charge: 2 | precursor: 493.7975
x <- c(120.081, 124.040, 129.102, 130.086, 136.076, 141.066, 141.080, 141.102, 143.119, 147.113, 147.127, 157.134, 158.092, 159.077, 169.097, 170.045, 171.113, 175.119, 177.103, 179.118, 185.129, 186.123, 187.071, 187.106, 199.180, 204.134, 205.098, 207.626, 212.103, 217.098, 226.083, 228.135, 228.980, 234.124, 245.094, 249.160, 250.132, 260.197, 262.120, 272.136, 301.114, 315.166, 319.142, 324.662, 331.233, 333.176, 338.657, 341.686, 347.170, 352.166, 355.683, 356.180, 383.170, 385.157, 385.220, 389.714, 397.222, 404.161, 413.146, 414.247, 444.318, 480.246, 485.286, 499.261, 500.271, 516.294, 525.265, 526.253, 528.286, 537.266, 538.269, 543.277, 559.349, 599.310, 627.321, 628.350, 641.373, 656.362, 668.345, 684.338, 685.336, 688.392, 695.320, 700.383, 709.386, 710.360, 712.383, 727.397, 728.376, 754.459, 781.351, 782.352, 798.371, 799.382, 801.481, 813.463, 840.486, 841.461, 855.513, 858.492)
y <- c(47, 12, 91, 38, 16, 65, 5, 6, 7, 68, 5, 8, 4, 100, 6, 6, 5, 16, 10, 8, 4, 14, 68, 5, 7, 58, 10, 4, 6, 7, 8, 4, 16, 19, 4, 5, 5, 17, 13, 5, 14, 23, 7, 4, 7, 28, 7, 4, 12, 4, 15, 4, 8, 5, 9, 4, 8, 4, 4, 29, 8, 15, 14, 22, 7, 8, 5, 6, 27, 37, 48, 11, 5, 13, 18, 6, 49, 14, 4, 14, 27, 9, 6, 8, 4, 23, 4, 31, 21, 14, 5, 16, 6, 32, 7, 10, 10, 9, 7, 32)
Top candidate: KGLEDIAIK [99%]
Formula: C44H79N11O14
Error: -0.4 ppm
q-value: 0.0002
Observed mass: 985.580 Da
Explained peaks: 129.102 -> y(1)-H2O; 147.113 -> y(1); 130.086 -> y(1)-NH3; 858.492 -> y(8); 727.397 -> b(7); 710.360 -> b(7)-NH3; 260.197 -> y(2); 355.683 -> b(7)-NH3++; 186.123 -> b(2); 485.286 -> prec-NH3++; 656.362 -> b(6); 543.277 -> b(5); 840.486 -> b(8); 841.461 -> y(8)-NH3; 688.392 -> y(6); 444.318 -> y(4); 801.481 -> y(7); 331.233 -> y(3); 169.097 -> b(2)-NH3; 526.253 -> b(5)-NH3; 525.265 -> b(5)-H2O; 559.349 -> y(5); 709.386 -> b(7)-H2O

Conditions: Recorded for this sample: organism: Metallosphaera javensis and Candidatus Micrarchaeota ARM-1; material: whole cells; treatment: co-culture with symbiont ARM-1. Digestion: trypsin. Acquired on Orbitrap Exploris 480 with HCD.